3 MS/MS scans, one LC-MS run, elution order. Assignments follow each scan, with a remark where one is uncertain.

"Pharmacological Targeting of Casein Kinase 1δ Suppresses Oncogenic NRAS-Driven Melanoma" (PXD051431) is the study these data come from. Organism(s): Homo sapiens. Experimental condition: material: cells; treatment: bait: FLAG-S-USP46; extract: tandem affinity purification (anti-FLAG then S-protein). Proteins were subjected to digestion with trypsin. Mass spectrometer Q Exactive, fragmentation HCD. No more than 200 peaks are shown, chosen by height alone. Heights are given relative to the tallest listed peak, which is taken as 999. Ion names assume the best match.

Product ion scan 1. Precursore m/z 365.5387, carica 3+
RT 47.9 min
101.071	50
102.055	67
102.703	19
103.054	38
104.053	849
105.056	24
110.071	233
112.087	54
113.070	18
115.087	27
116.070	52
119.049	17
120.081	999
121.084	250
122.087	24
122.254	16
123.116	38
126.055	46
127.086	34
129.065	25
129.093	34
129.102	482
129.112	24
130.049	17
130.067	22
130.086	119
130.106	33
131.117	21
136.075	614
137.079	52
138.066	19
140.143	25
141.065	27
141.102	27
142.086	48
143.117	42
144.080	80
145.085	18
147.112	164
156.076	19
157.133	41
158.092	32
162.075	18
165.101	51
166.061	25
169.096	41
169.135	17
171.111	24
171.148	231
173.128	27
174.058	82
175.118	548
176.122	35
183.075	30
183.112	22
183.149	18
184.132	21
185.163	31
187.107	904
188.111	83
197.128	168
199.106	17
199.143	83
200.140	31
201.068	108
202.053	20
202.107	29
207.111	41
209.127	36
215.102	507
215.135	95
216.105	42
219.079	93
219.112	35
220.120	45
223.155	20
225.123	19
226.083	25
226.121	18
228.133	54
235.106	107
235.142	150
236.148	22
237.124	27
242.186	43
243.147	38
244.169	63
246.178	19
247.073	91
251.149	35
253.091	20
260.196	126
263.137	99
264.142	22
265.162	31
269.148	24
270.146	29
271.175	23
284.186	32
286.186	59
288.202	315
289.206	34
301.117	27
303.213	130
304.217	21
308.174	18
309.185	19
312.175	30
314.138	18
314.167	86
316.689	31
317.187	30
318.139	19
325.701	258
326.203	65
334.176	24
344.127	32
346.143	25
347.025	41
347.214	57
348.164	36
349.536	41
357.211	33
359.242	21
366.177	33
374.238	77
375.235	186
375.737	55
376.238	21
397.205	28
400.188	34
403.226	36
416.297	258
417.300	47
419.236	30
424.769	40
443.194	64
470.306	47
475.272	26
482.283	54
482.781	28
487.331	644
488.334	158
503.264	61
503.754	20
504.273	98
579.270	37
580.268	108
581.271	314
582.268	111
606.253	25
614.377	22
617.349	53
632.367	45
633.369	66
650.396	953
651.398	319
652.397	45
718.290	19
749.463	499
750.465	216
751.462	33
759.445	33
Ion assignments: 104.053: M immonium, 105.056: M immonium 13C, 112.087: R-NH3 immonium, 129.112: R immonium, 136.075: Y immonium, 137.079: Y immonium 13C, 158.092: y1-NH3, 171.148: int VV-CO, 175.118: y1, 176.122: y1 13C, 187.107: int DV-CO, 188.111: int DV-CO 13C, 199.143: int VV, 200.140: y3-NH3(2+), 207.111: int YA-CO, 215.102: int DV, 216.105: int DV 13C, 219.079: a2, 235.106: int YA, 235.142: int VY-CO, 236.148: int VY-CO 13C, 242.186: int LK, 244.169: y4(2+), 247.073: b2, 263.137: int VY, 264.142: int VY 13C, 286.186: y2-NH3, 303.213: y2, 304.217: y2 13C, 314.167: int DVV, 325.701: y5(2+), 326.203: y5(2+) 13C, 334.176: int VYA, 346.143: b3, 375.235: y6(2+), 375.737: y6(2+) 13C, 376.238: y6(2+) 13C2, 416.297: y3, 417.300: y3 13C, 424.769: y7(2+), 470.306: y4-NH3, 482.283: y8(2+), 482.781: y8(2+) 13C, 487.331: y4, 488.334: y4 13C, 633.369: y5-NH3, 650.396: y5, 651.398: y5 13C, 652.397: y5 13C2, 749.463: y6, 750.465: y6 13C, 751.462: y6 13C2
Peptide call: MDVVYALKR
Certainty: 99%
Next best: none in contention
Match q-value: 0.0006; Protein match: Histone H4 (H4C1, P62805); Location: 85-93; Precursor neutral mass: 1093.594 Da; Peptide ends: one end was not made by the enzyme; Order not fixed by the main ion series: none

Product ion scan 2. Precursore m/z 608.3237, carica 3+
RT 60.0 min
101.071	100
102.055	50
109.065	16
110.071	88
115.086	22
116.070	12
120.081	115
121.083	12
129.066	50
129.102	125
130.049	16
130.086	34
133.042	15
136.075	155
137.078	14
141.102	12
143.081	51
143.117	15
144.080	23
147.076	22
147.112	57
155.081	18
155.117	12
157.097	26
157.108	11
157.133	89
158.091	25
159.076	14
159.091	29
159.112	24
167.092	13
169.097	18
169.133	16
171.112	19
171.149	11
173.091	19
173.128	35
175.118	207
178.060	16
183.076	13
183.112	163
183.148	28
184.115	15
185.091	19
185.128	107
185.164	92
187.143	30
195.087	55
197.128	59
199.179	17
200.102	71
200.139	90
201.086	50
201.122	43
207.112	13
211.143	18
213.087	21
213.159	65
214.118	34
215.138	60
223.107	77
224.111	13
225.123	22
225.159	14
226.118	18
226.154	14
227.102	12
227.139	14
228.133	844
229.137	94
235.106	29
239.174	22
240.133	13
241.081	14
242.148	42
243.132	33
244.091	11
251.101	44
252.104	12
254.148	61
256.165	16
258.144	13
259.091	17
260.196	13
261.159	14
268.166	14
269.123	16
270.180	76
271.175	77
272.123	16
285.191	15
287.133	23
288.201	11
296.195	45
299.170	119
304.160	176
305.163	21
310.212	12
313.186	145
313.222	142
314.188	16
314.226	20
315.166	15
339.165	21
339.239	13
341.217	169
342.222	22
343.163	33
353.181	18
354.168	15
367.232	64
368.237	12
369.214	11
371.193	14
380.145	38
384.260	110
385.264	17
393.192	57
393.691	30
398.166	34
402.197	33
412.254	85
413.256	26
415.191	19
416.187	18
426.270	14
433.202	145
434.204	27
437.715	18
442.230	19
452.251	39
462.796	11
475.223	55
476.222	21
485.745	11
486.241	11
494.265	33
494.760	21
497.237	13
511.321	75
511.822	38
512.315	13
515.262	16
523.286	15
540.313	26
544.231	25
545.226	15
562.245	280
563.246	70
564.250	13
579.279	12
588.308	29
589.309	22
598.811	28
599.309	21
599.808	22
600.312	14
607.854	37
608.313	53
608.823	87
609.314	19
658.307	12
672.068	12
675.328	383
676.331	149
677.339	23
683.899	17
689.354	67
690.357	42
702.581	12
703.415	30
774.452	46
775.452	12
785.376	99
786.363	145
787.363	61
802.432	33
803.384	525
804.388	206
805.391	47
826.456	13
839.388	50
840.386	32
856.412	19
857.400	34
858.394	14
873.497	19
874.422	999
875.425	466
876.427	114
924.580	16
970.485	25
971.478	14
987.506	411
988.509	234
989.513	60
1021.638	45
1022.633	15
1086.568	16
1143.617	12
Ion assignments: 102.055: E immonium, 120.081: F immonium, 121.083: F immonium 13C, 157.108: y1-H2O, 158.091: y1-NH3, 173.128: a2, 175.118: y1, 183.112: b2-H2O, 184.115: b2-H2O 13C, 201.122: b2, 287.133: y2-NH3, 304.160: y2, 305.163: y2 13C, 415.191: y3-H2O, 433.202: y3, 434.204: y3 13C, 452.251: b8(2+), 544.231: y4-H2O, 562.245: y4, 563.246: y4 13C, 564.250: y4 13C2, 786.363: y6-H2O, 787.363: y6-H2O 13C
Peptide call: SIREFAAKIIEEEER with an M+3 precursor
Certainty: 25%
Next best: AKRSGVAYIAAPSGSAADK with an M+3 precursor (confidence 5%); other (confidence 70%)
Precursor neutral mass: 1821.949 Da (M+3 peak)

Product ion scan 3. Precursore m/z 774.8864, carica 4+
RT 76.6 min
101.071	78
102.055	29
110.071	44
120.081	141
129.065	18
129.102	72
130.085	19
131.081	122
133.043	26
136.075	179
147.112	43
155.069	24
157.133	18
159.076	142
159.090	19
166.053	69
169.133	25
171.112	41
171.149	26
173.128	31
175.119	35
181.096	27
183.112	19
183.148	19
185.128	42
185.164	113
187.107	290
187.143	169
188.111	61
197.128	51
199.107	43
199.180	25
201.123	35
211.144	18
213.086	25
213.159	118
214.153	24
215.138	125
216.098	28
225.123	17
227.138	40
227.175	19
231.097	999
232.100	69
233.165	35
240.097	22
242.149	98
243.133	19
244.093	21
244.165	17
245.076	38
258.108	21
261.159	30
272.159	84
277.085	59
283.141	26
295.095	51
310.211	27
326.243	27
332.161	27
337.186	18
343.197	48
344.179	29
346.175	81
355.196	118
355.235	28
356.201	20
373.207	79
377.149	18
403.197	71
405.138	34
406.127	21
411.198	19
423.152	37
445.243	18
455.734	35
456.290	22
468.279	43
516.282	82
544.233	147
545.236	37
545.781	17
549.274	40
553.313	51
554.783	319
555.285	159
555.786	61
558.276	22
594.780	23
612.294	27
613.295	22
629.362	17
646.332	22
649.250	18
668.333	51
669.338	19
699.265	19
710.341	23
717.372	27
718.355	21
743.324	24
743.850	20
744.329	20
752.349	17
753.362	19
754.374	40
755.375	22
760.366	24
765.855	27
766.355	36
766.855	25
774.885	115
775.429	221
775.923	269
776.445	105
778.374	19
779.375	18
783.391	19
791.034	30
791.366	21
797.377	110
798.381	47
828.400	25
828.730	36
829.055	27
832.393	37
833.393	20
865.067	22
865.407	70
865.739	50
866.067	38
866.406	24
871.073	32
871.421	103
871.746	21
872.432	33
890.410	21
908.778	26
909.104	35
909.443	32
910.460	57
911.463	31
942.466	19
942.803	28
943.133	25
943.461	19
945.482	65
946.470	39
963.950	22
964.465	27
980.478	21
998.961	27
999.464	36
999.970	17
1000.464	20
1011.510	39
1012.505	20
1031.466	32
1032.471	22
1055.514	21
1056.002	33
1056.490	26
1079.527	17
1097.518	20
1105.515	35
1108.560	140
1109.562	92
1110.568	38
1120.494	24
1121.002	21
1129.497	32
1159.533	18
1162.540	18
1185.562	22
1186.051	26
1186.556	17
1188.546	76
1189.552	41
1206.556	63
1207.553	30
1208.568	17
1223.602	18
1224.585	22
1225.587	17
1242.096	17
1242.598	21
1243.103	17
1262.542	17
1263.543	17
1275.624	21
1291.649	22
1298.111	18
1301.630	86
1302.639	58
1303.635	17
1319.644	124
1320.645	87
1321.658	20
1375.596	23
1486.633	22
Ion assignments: 101.071: Q immonium, 102.055: E immonium, 110.071: H immonium, 120.081: F immonium, 129.102: y1-H2O, 130.085: y1-NH3, 131.081: a2, 136.075: Y immonium, 147.112: y1, 159.076: b2, 244.165: a3, 272.159: b3, 343.197: int TIQ, 344.179: int TIE, 355.196: b4-H2O, 355.235: int IQL, 356.201: b4-H2O 13C, 373.207: b4, 455.734: y7(2+), 468.279: b5-H2O, 545.781: y9-H2O(2+), 553.313: y4, 554.783: y9(2+), 555.285: y9(2+) 13C, 555.786: y9(2+) 13C2, 612.294: y10(2+), 668.333: y5, 669.338: y5 13C, 797.377: y6, 798.381: y6 13C, 910.460: y7, 911.463: y7 13C, 1011.510: y8, 1012.505: y8 13C, 1108.560: y9, 1109.562: y9 13C, 1110.568: y9 13C2, 1206.556: y10-NH3, 1207.553: y10-NH3 13C
Peptide call: SALTIQLIQNHFVDEYDPTIEDSYRK with an M+1 precursor
Certainty: 55%
Next best: SALTIQLIQN(+0.98)HFVDEYDPTIEDSYRK (confidence 10%); SALTIQLIQ(+0.98)NHFVDEYDPTIEDSYRK (confidence 10%); SALTIQ(+0.98)LIQNHFVDEYDPTIEDSYRK (confidence 10%)
Precursor neutral mass: 3095.516 Da (M+1 peak)